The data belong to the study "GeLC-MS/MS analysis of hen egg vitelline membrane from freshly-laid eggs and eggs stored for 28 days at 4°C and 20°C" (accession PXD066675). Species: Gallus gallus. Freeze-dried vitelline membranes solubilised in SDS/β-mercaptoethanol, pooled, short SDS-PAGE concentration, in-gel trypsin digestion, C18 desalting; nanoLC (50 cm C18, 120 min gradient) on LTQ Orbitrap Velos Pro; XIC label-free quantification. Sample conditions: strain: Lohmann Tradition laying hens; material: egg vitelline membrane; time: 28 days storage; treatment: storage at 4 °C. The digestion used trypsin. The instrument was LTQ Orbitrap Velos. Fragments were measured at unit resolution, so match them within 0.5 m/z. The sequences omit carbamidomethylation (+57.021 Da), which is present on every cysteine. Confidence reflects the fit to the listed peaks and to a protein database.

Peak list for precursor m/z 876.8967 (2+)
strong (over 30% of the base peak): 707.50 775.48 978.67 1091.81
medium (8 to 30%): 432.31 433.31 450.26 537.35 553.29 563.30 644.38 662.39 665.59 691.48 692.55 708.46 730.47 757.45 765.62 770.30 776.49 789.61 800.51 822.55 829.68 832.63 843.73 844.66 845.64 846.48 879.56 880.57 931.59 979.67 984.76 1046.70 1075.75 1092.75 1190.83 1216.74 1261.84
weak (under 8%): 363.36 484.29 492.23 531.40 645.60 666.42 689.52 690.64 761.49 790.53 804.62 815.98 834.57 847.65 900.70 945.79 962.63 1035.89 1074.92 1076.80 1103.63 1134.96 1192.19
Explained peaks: y_3 +W[Dioxidation]GR 450.26; y_4 +S 537.35; y_6 +GL 707.50; y_7 +D 822.55; y_8 +G 879.56; y_9 +V 978.67; y_10 +L 1091.81; y_11 +V 1190.83; y_12 +A 1261.84; b_3 +CSD 363.36; b_4 +E 492.23; b_5 +A 563.30; b_6 +V 662.39; b_7 +L 775.48; b_9 +VG 931.59; b_10 +D 1046.70; b_11 +G 1103.63; b_12 +L 1216.74; y_3-H2O 432.31; y_3-NH3 433.31; y_6-H2O 689.52; y_7-H2O 804.62; b_6-H2O 644.38; b_7-H2O 757.45; y_6 iso1 708.46; b_7 iso1 776.49; y_9 iso1 979.67; y_10 iso1 1092.75
Plausible peptides: {"CSDEAVLVGDGLSW[Dioxidation]GR": "highly likely, 85%"}
Mods: dioxidation on W14; Intensity explained: 67%; Backbone bonds with an ion: 11 of 15; Order taken from the database: C1-D3, W14-R16